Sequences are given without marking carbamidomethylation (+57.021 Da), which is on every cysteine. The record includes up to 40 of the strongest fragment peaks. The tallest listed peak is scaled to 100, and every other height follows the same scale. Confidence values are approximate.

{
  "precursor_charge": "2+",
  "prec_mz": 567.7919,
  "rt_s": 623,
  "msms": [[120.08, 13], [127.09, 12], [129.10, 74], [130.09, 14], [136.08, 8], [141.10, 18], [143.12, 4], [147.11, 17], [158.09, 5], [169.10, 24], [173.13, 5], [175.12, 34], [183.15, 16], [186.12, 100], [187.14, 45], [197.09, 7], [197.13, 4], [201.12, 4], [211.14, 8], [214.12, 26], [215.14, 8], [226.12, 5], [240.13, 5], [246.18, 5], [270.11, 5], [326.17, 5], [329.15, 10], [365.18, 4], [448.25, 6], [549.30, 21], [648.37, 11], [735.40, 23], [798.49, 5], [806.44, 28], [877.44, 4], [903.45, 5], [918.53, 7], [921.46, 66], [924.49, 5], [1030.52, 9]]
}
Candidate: KEDSLTASQR
Match confidence: 60%
Close rivals: none of these (40%)
Peak annotations: y1 at 175.12 | y8 at 877.44 | y1-NH3 at 158.09 | b2-H2O at 240.13

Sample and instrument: Organism(s): Homo sapiens. The sample: strain: Panc-1; material: pancreatic ductal adenocarcinoma cells; treatment: pull-down with bait Flag-PAI-1; extract: anti-Flag immunoprecipitate. Protease: trypsin. Note that the data were acquired on Q Exactive Plus with HCD fragmentation.